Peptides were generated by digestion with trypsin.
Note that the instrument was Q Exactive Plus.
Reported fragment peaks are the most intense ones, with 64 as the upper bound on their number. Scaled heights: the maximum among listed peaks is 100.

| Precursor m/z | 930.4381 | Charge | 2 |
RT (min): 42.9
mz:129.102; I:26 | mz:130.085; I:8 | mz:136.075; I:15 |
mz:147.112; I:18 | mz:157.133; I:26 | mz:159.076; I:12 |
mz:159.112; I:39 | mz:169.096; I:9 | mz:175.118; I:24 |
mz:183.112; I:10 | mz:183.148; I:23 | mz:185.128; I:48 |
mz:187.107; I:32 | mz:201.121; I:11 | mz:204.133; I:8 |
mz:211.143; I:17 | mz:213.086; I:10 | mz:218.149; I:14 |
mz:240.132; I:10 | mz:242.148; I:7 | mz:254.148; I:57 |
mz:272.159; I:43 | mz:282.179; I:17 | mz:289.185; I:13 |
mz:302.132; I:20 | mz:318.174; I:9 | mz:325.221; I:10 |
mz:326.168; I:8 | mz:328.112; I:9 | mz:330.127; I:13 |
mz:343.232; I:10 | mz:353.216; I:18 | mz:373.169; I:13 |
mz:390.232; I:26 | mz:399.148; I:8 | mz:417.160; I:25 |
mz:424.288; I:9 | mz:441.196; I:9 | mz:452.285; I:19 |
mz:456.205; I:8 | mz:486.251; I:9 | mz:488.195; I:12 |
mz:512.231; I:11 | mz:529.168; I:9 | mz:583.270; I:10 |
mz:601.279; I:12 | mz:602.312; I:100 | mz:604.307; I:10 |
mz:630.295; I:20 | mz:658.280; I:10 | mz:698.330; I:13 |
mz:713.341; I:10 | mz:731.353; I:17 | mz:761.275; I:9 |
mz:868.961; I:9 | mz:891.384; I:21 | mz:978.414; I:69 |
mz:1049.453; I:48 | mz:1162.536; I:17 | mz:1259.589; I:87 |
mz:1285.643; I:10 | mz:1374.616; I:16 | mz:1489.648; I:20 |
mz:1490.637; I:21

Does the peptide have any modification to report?
Yes. On the peptide: carbamidomethylation on C11.

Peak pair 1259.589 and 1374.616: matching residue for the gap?
Peak-to-peak difference 115.027; matches aspartate (D), residue mass 115.027.

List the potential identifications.
1) IASVDDPLASC[+57.0215]EPDTAAK, 99%

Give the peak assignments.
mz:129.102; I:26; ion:y1-H2O | mz:130.085; I:8; ion:y1-NH3 | mz:136.075; I:15; ion:? |
mz:147.112; I:18; ion:y1 | mz:157.133; I:26; ion:a2 | mz:159.076; I:12; ion:int AS |
mz:159.112; I:39; ion:int SV-CO | mz:169.096; I:9; ion:int SV-H2O | mz:175.118; I:24; ion:? |
mz:183.112; I:10; ion:? | mz:183.148; I:23; ion:int PL-CO | mz:185.128; I:48; ion:b2 |
mz:187.107; I:32; ion:int SV | mz:201.121; I:11; ion:y2-NH3 | mz:204.133; I:8; ion:? |
mz:211.143; I:17; ion:int PL | mz:213.086; I:10; ion:int DP | mz:218.149; I:14; ion:y2 |
mz:240.132; I:10; ion:? | mz:242.148; I:7; ion:? | mz:254.148; I:57; ion:b3-H2O |
mz:272.159; I:43; ion:b3 | mz:282.179; I:17; ion:int PLA | mz:289.185; I:13; ion:y3 |
mz:302.132; I:20; ion:int SVD | mz:318.174; I:9; ion:? | mz:325.221; I:10; ion:? |
mz:326.168; I:8; ion:int DPL | mz:328.112; I:9; ion:int DDP | mz:330.127; I:13; ion:int VDD |
mz:343.232; I:10; ion:? | mz:353.216; I:18; ion:b4-H2O | mz:373.169; I:13; ion:int ASVD |
mz:390.232; I:26; ion:y4 | mz:399.148; I:8; ion:? | mz:417.160; I:25; ion:int SVDD |
mz:424.288; I:9; ion:? | mz:441.196; I:9; ion:int DDPL | mz:452.285; I:19; ion:? |
mz:456.205; I:8; ion:int PDTAA | mz:486.251; I:9; ion:b5 | mz:488.195; I:12; ion:? |
mz:512.231; I:11; ion:? | mz:529.168; I:9; ion:? | mz:583.270; I:10; ion:b6-H2O |
mz:601.279; I:12; ion:b6 | mz:602.312; I:100; ion:y6 | mz:604.307; I:10; ion:? |
mz:630.295; I:20; ion:y12^2 | mz:658.280; I:10; ion:int PLASC[+57.0215]E | mz:698.330; I:13; ion:b7 |
mz:713.341; I:10; ion:y7-H2O | mz:731.353; I:17; ion:y7 | mz:761.275; I:9; ion:? |
mz:868.961; I:9; ion:? | mz:891.384; I:21; ion:y8 | mz:978.414; I:69; ion:y9 |
mz:1049.453; I:48; ion:y10 | mz:1162.536; I:17; ion:y11 | mz:1259.589; I:87; ion:y12 |
mz:1285.643; I:10; ion:? | mz:1374.616; I:16; ion:y13 | mz:1489.648; I:20; ion:y14 |
mz:1490.637; I:21; ion:?

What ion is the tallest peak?
It is y6 at m/z 602.312: the last 6 residues (PDTAAK), charge 1+.

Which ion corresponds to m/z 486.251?
The ion b5 accounts for m/z 486.251: the first 5 residues (IASVD), charge 1+.